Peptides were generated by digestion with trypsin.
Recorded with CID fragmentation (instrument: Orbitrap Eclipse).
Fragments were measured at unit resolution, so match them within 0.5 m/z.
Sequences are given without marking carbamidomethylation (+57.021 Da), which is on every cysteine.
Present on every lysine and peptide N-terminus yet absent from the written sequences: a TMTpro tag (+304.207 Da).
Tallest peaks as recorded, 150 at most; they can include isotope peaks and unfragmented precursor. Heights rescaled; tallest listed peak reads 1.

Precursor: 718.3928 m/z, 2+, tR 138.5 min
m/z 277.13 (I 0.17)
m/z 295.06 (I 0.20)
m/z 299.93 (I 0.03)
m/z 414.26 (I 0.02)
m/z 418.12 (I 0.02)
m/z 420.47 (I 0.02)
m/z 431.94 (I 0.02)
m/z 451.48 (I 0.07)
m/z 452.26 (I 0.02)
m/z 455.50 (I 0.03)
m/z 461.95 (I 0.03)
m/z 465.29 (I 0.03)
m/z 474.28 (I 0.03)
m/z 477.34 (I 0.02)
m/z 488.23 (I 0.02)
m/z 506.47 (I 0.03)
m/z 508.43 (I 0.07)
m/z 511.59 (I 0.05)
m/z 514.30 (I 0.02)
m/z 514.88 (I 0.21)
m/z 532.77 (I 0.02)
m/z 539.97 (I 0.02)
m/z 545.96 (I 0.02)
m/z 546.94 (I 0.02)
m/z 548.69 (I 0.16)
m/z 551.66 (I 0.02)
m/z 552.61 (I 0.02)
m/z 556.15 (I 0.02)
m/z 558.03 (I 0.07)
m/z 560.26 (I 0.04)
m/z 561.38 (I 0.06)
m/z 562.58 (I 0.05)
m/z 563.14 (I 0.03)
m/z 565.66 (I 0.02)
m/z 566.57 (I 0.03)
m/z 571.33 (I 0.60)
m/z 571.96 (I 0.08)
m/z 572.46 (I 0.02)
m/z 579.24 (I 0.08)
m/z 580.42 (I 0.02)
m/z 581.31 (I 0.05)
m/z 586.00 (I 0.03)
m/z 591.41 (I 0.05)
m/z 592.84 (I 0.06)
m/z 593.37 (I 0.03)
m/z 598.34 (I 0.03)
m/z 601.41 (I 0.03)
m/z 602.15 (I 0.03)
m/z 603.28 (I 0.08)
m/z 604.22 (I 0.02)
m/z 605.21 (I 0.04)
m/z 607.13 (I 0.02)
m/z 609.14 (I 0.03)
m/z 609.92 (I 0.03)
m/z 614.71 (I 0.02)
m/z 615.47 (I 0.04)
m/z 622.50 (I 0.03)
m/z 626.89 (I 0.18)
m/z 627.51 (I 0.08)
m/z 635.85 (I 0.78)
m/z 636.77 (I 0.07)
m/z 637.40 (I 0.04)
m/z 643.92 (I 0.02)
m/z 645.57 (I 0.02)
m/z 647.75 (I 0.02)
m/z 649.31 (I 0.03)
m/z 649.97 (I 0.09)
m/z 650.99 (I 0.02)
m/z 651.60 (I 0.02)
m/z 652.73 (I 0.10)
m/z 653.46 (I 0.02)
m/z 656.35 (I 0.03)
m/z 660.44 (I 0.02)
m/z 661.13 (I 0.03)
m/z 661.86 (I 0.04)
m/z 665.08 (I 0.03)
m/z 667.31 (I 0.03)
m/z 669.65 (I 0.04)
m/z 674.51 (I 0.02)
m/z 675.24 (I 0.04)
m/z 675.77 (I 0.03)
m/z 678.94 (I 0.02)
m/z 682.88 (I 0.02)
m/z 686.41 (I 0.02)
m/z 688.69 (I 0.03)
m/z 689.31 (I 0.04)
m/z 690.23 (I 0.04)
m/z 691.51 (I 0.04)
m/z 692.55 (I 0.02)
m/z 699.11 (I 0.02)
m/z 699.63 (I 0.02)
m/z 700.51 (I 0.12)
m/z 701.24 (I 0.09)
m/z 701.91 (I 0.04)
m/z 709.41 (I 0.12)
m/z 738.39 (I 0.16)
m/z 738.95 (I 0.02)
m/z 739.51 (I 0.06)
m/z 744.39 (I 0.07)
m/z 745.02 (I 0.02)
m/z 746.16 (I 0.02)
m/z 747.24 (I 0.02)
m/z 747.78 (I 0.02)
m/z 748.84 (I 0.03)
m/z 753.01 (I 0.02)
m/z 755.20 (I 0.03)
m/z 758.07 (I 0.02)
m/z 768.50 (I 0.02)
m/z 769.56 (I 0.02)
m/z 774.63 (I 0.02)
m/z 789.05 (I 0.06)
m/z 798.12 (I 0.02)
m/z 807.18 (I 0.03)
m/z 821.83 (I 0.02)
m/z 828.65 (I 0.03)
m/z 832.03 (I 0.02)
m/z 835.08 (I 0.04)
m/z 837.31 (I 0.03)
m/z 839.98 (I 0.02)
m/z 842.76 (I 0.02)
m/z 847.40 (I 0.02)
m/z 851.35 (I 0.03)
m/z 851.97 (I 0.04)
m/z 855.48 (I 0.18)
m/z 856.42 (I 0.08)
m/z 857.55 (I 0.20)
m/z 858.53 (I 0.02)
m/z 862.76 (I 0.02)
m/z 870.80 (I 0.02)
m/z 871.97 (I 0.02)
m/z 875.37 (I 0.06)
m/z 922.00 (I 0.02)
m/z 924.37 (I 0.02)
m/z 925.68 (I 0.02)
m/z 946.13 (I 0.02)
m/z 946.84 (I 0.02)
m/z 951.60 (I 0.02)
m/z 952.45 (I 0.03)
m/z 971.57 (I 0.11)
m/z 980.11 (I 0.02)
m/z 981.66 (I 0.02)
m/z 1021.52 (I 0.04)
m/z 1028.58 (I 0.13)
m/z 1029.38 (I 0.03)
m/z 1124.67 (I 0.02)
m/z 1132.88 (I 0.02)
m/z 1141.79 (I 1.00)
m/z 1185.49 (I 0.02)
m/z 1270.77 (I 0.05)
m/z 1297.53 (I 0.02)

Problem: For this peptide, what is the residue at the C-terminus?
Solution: Phenylalanine, symbol F.

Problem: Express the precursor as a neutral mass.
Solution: 1434.771 Da; that is (m/z − 1.00728) times 2.

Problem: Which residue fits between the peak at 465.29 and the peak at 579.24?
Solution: Gap of 113.95 observed, consistent with residue mass 114.04 for asparagine (N).

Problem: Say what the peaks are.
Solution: 295.06 [y2], 465.29 [y4], 579.24 [y5], 855.48 [y7], 581.31 [b2], 744.39 [b3], 857.55 [b4], 971.57 [b5], 1028.58 [b6], 1141.79 [b7], 1270.77 [b8], 277.13 [y2-H2O], 561.38 [y5-H2O], 1124.67 [b7-NH3], 709.41 [parent-H2O 2+], 580.42 [y5 iso1], 856.42 [y7 iso1], 858.53 [b4 iso1]

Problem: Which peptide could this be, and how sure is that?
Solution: LYYLNGIEF, 0.99

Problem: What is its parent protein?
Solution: Prenylcysteine oxidase 1 (Pcyox1, Q9CQF9), residues 454 to 462.

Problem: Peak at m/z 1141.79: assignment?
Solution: The ion b7 gives the peak at m/z 1141.79; it corresponds to the first 7 residues (LYYLNGI), charge 1+.